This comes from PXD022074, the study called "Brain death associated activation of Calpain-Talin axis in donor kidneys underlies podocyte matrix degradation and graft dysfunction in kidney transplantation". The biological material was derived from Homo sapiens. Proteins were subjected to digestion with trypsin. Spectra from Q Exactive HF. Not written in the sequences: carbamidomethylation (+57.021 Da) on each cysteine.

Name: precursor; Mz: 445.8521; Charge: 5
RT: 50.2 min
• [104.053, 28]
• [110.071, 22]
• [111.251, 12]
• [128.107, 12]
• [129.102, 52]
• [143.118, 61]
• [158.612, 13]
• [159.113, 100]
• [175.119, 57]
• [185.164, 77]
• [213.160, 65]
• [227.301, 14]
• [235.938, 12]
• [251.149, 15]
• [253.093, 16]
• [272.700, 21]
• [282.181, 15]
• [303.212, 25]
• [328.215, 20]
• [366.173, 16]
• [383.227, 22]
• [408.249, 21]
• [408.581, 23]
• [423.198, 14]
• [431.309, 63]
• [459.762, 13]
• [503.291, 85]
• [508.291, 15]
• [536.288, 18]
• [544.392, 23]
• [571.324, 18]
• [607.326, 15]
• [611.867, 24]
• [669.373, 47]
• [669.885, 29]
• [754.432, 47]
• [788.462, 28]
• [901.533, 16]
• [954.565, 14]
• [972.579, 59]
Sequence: VISTMSVGIDHLALDEIKKR
Certainty: 99%
Modified residues: none | Precursor error: -0.4 ppm | Share of listed intensity explained: 67% | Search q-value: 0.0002 | Protein: Glyoxylate reductase/hydroxypyruvate reductase (GRHPR, Q9UBQ7) | Location: 77-96 | Protein's organism: Homo sapiens | Observed mass: 2224.224 Da | Order not fixed by the main ion series: V1-I2, S3-V7, G8-I9, H11-L12, A13-L14, D15-E16
Interpreted peaks:
175.12,y1+ +R
303.21,y2+ +K
431.31,y3+ +K
544.39,y4+ +I
272.70,y4++
788.46,y6+ +DE
972.58,y8+ +AL
611.87,y10++ +HL
408.25,y10+++
669.37,y11++ +D
754.43,y13++ +GI
503.29,y13+++
213.16,b2+ +VI
328.22,y5-H2O++
954.57,y8-H2O+
282.18,b3-H2O+
383.23,b4-H2O+
185.16,a2+
251.15,HL internal
253.09,DH internal
423.20,GIDH internal
104.05,imm M
110.07,imm H
408.58,y10+++ M+1